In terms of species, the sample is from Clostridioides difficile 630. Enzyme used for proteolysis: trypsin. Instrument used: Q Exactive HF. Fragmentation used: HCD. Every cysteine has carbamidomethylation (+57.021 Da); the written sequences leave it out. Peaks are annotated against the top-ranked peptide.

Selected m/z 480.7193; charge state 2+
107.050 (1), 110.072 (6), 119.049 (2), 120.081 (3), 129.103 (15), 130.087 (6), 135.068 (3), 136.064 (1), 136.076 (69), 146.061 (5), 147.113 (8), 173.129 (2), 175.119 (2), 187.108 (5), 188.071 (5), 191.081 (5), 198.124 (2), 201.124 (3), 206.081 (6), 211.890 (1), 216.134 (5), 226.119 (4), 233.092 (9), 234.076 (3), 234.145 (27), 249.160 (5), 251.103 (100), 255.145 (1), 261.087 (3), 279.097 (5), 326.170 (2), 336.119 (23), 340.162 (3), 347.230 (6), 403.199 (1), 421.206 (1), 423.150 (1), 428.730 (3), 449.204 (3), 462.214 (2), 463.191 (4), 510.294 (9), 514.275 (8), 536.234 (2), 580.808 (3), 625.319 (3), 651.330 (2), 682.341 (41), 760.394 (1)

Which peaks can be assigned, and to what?
y1 147.113
y2 234.145
y3 347.230
y4 510.294
y5 625.319
y6 682.341
b2 279.097
b3 336.119
y1-H2O 129.103
y1-NH3 130.087
y2-H2O 216.134
b2-H2O 261.087
a2 251.103
int(IS-CO) 173.129
int(IS) 201.124
int(GDYI) 449.204
imm. Y 136.076

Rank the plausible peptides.
DYGDYISK - 99%

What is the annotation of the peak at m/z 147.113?
Identity of m/z 147.113: y1 - the last residue (K), charge 1+.

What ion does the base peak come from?
mz=251.103; ion=a2; description=the first 2 residues (DY), charge 1+, minus CO